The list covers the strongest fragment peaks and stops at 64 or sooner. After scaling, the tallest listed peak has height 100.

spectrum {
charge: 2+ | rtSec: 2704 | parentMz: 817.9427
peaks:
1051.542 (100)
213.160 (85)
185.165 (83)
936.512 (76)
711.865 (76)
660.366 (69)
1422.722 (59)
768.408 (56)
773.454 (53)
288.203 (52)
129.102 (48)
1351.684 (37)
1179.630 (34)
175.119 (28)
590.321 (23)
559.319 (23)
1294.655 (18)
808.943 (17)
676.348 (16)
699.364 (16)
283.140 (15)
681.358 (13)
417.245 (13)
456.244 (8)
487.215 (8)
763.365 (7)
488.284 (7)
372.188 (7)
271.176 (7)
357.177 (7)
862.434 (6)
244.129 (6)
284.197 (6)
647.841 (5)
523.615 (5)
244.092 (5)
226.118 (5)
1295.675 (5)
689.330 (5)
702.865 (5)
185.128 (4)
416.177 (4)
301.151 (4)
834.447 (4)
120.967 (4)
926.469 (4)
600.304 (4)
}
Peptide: VLAGDKN[Deamidated]YITAAELR (prob. 0.99)
Formula: C72H119N19O24
Theoretical neutral mass: 1633.8675 Da
Precursor error: +2.0 ppm
Explained intensity: 90%
Cleavages seen: 14 of 14
Precursor neutral mass: 1633.871 Da
Peak assignments:
1051.542	y9
213.160	b2
185.165	a2
936.512	y8
711.865	y13++
660.366	y6
1422.722	y13
768.408	y14++
773.454	y7
288.203	y2
1351.684	y12
1179.630	y10
175.119	y1
590.321	y10++
559.319	y5
1294.655	y11
808.943	precursor-H2O++
676.348	y12++
699.364	b7
681.358	b7-H2O
417.245	y3
456.244	b5
488.284	y4
372.188	internal AGDK
271.176	y2-NH3
357.177	internal LAGD
862.434	b8
244.129	internal DK
284.197	b3
647.841	y11++
244.092	internal AGD
702.865	y13-H2O++
185.128	internal LA
416.177	internal GDKN[Deamidated]
301.151	internal GDK

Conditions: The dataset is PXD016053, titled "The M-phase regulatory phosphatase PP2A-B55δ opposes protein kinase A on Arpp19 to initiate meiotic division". Organism(s): Xenopus laevis. The proteins were cleaved with trypsin. The measurements were made on Q Exactive Plus.